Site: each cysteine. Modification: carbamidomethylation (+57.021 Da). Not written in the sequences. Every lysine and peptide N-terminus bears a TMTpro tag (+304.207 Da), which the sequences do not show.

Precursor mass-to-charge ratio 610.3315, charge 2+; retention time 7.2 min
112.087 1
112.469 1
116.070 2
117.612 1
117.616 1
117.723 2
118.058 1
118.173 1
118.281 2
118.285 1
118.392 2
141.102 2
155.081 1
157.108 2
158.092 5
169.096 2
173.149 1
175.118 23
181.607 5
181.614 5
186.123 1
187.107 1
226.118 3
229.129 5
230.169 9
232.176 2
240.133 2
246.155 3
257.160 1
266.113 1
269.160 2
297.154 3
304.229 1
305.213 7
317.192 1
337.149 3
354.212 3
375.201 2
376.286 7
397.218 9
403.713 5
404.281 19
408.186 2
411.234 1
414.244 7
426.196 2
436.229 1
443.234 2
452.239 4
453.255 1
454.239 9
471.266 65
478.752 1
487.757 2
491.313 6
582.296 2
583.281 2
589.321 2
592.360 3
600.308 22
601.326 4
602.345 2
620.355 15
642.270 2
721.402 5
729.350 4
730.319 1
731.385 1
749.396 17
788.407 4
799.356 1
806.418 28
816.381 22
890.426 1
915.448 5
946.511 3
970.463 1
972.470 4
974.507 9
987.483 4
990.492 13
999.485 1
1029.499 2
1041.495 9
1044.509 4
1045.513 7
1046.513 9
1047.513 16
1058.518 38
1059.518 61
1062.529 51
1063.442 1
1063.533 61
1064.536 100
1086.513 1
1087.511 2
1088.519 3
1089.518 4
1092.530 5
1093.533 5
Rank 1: VSEEGPAAR (prob. 0.99)
Chemical formula: C45[13C]7H87N13[15N]2O18
Calculated monoisotopic mass: 1218.6529 Da
Share of listed intensity explained: 39%
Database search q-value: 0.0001
Order not fixed by the main ion series: none
Peak annotations:
- 112.087: R-NH3 immonium
- 157.108: y1-H2O
- 158.092: y1-NH3
- 175.118: y1
- 226.118: int GPA
- 229.129: y2-NH3
- 240.133: int PAA
- 246.155: y2
- 297.154: int GPAA
- 305.213: tag ion
- 317.192: y3
- 376.286: a1
- 397.218: y4-NH3
- 404.281: b1
- 414.244: y4
- 454.239: y5-NH3
- 471.266: y5
- 491.313: b2
- 582.296: y6-H2O
- 583.281: y6-NH3
- 592.360: a3
- 600.308: y6
- 601.326: parent-H2O++
- 602.345: b3-H2O
- 620.355: b3
- 721.402: a4
- 729.350: y7
- 731.385: b4-H2O
- 749.396: b4
- 788.407: b5-H2O
- 799.356: y8-NH3
- 806.418: b5
- 816.381: y8
- 946.511: a7
- 974.507: b7

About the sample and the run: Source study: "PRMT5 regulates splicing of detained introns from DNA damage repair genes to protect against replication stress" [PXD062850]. Species: Homo sapiens. Recorded for this sample: material: Merkel cell carcinoma cells. Digestion was done with trypsin. Spectra from Orbitrap Eclipse, fragmentation method HCD.